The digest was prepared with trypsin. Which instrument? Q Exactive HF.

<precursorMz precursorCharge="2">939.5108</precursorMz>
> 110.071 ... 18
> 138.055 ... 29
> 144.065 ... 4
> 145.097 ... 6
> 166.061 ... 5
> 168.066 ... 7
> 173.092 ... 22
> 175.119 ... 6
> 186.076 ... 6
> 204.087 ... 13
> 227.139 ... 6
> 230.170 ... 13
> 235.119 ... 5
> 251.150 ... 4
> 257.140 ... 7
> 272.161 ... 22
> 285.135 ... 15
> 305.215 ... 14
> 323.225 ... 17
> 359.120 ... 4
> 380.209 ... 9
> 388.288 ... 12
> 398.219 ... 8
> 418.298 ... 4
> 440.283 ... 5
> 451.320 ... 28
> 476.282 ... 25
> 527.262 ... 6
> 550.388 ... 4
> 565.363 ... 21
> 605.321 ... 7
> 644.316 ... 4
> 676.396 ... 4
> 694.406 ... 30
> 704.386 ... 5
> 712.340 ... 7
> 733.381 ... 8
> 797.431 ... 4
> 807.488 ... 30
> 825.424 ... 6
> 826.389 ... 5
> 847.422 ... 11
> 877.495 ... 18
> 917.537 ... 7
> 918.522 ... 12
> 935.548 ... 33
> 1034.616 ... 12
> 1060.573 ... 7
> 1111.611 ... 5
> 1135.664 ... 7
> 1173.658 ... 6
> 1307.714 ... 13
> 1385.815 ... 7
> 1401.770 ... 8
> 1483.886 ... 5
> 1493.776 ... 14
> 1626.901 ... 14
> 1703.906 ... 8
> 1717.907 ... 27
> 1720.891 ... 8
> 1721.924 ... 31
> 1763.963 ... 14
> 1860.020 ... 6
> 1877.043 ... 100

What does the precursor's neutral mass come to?
1877.007 Da [(m/z − 1.00728) × 2].

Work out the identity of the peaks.
y1 +K(tmtpro) (451.32), y2 +N (565.36), y3 +E (694.41), y4 +L (807.49), y5 +Q (935.55), y6 +V (1034.62), y7 +T (1135.66), y9 +GD (1307.71), y11 +GE (1493.78), b2 +TA (173.09), b3 +V (272.16), y3-H2O (676.40), y5-H2O (917.54), y5-NH3 (918.52), b9-H2O (826.39), a2 (145.10), int(GEGD) (359.12), cleaved tag (305.22)

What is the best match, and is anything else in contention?
TAVLGEGDTVQLENK(tmtpro)
Probability correct: 99%

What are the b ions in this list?
b2 and b3.